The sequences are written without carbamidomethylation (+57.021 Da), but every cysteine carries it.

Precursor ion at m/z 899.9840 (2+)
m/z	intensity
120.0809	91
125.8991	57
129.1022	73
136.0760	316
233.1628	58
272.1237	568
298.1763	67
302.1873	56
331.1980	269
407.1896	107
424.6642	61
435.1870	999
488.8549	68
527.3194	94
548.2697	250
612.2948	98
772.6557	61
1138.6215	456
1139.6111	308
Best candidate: (carb)-DLYLIPLSAQDPVPSK (35%)
Precursor neutral mass: 1797.953 Da
Fragment assignments:
ion	m/z
y1-H2O	129.10
imm. Y	136.08
b2	272.12
internal PLS	298.18
y3	331.20
a3	407.19
b3	435.19
y5	527.32
b4	548.27
internal PLSAQD	612.29
b10-H2O	1139.61

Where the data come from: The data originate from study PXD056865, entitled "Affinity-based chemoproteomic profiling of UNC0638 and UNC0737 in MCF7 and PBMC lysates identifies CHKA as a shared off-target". In terms of species, the sample is from Homo sapiens. Affinity-based chemoproteomics was used to find protein targets of the G9a/GLP inhibitor UNC0638 and its inactive control UNC0737. A biotinylated UNC0638 analogue on streptavidin beads enriched binders from MCF7 or PBMC lysates pre-incubated with DMSO, UNC0638 or UNC0737 as competitors. Conditions of this sample: strain: MCF7; material: whole cell lysate; extract: affinity pull-down on immobilised UNC0965 (biotinylated UNC0638). The digestion used trypsin. MS used: Q Exactive. Fragments with a clear isotope pattern were recalculated as singly charged ions.